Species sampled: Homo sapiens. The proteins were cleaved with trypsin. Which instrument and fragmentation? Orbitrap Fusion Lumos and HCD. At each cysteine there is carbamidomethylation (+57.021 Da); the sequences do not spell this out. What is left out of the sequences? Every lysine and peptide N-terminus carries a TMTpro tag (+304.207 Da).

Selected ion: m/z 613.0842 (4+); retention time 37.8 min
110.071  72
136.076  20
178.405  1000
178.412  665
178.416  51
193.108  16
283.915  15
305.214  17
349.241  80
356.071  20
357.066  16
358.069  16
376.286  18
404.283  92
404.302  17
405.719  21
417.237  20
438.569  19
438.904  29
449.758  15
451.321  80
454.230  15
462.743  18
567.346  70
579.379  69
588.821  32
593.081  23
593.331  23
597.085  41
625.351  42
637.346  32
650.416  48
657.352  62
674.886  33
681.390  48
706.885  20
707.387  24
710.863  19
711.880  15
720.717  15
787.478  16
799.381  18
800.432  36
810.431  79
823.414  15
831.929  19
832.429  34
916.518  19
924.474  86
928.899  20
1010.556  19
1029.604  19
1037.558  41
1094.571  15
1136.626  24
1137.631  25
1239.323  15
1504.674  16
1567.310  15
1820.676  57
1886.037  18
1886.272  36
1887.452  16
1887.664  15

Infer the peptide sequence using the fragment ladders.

Neutral precursor mass: 2448.308 Da, from m/z 613.0842 at charge 4+.

From a start of water plus a proton (19.018), the y ions read from the C-terminal end:
y1 451.321: +432.303 = K(+304.21)
y2 579.379: +128.058 = Q
y3 650.416: +71.037 = A
y4 787.478: +137.062 = H
y5 916.518: +129.040 = E
y6 1029.604: +113.086 = L/I
Remaining mass between the last y ion and MH+: 1419.71 = a stretch of undetermined residues

b-ion ladder, read starting at the N-terminus, from a single proton (1.007):
b1 404.283: +403.276 = V with the terminal +304.21
b2 567.346: +163.063 = Y
b3 681.390: +114.044 = N
b4 810.431: +129.041 = E
b5 924.474: +114.043 = N
b6 1037.558: +113.084 = L/I
b7 1136.626: +99.068 = V

From b 1136.626, y 1029.604 and the neutral mass: 284.09 = maybe H + M(+15.99); order not shown

What the steps support is VYNENLV(284.09 Da)LEHAQK; they leave the rest open. Leu and Ile weigh the same, so both are written L.

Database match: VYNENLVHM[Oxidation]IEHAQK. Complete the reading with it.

284.09 Da is HM[Oxidation], whose residues add up to 284.094.
Whole peptide: calculated 2448.308 Da, measured 2448.308.

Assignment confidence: 0.99
Assignments:
* 110.07 = imm(H)
* 136.08 = imm(Y)
* 305.21 = cleaved tag
* 376.29 = a(1)
* 404.28 = b(1)
* 438.57 = y(8)+++
* 438.90 = y(8)+++ isotope
* 449.76 = y(5)-H2O++
* 451.32 = y(1)
* 567.35 = b(2)
* 579.38 = y(2)
* 588.82 = y(7)++
* 597.09 = parent-CH4SO++++
* 625.35 = y(8)-CH4SO++
* 637.35 = b(8)++
* 650.42 = y(3)
* 657.35 = y(8)++
* 674.89 = y(9)-CH4SO++
* 681.39 = b(3)
* 706.89 = y(9)++
* 707.39 = y(9)++ isotope
* 710.86 = b(9)++
* 787.48 = y(4)
* 810.43 = b(4)
* 823.41 = b(11)-NH3++
* 831.93 = b(11)++
* 832.43 = b(11)++ isotope
* 916.52 = y(5)
* 924.47 = b(5)
* 1029.60 = y(6)
* 1037.56 = b(6)
* 1136.63 = b(7)
* 1137.63 = b(7) isotope